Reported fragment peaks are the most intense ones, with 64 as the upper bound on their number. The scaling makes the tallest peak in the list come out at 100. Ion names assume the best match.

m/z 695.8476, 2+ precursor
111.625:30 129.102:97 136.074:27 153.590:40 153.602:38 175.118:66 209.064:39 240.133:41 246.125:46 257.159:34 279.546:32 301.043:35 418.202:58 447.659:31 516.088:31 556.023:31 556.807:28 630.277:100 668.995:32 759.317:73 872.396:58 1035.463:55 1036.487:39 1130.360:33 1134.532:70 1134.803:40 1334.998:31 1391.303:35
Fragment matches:
Imm-Y 136.07
y1 175.12
b2-NH3 240.13
b2 257.16
y3 418.20
y5 630.28
y6 759.32
y7 872.40
y8 1035.46
y9 1134.53
ID: KQVYLEPDQDR (0.99)
Mods: none; Calculated monoisotopic mass: 1389.6888 Da; Mass error: -5.9 ppm; Explained intensity: 46%; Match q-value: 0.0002; Observed mass: 1389.681 Da; Order not fixed by the main ion series: K1-Q2, P7-D8, Q9-D10

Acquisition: The sample derives from Nitrospira moscoviensis. enzyme=trypsin. These spectra were measured on Q Exactive.